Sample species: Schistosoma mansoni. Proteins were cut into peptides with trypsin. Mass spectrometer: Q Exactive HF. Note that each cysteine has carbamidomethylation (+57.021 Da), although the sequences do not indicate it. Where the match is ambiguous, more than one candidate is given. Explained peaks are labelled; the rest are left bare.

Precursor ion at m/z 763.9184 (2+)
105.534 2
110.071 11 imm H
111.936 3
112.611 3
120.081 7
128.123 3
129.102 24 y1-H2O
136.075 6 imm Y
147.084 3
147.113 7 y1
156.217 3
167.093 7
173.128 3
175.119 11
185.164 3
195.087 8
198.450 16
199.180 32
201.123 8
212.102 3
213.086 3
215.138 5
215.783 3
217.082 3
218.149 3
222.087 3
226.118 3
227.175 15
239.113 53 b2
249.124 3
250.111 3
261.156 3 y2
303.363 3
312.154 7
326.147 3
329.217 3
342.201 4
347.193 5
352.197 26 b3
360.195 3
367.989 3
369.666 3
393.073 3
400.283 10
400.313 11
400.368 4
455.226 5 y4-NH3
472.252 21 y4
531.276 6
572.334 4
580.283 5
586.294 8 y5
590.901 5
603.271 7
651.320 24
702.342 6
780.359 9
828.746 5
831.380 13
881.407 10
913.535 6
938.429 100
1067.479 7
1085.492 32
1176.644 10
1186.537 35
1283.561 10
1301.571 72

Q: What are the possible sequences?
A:
- THLYTLIVNPNNK (0.99)
Looks chimeric with: ILDTFGTEAQYNR/2 at m/z 764.37, with y1 175.119, b2 227.175, b3 342.201, y4 580.283, y5 651.320, y6 780.359, y7 881.407, y8 938.429, y9 1085.492, y11 1301.571